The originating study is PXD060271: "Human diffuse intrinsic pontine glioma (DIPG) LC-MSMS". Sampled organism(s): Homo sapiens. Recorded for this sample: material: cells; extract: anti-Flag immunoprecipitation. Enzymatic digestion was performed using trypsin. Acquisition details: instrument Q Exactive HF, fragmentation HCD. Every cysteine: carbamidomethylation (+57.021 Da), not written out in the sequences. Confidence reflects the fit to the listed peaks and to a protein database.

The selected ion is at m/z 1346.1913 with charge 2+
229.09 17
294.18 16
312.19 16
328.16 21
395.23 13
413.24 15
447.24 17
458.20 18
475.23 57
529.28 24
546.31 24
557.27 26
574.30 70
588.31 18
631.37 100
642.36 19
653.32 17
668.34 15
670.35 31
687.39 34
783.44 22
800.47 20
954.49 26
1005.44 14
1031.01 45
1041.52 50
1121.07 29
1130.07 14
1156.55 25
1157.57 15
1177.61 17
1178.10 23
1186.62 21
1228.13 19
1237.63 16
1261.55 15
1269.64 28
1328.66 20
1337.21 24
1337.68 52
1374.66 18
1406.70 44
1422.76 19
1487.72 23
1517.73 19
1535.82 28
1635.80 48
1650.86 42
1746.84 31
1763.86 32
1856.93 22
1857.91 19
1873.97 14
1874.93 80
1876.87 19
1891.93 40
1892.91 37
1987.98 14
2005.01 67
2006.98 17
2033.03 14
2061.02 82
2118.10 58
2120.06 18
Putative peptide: VFNNVLLQQTQHLDSHGEPTITSL
Assignment confidence: near certain
Competing matches: none close
Elemental formula: C118H187N33O39 | Mass error: +0.6 ppm | Cleavages seen: 14 of 23 | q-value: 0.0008 | Protein: Nck-associated protein 1 (NCKAP1, Q9Y2A7) | Protein positions: 764-787 | Taxon: Homo sapiens
Labelled peaks:
631.37	y6
954.49	y9
1041.52	y10
1156.55	y11
1269.64	y12
1406.70	y13
1635.80	y15
1763.86	y16
1891.93	y17
2005.01	y18
2118.10	y19
475.23	b4
574.30	b5
687.39	b6
800.47	b7
1422.76	b12
1535.82	b13
1650.86	b14
2061.02	b18
1031.01	b18(2+)
1130.07	b20(2+)
1186.62	b21(2+)
1517.73	y14-NH3
1746.84	y16-NH3
1987.98	y18-NH3
458.20	b4-NH3
557.27	b5-NH3
670.35	b6-NH3
783.44	b7-NH3
1856.93	b16-H2O
1857.91	b16-NH3
1121.07	b20-H2O(2+)
1177.61	b21-H2O(2+)
1178.10	b21-NH3(2+)
1228.13	b22-H2O(2+)
447.24	a4
546.31	a5
2033.03	a18
1337.21	p-H2O(2+)
1337.68	p-NH3(2+)
229.09	int(NN)
294.18	int(PTI-H2O)
312.19	int(PTI)
328.16	int(NNV)
413.24	int(PTIT)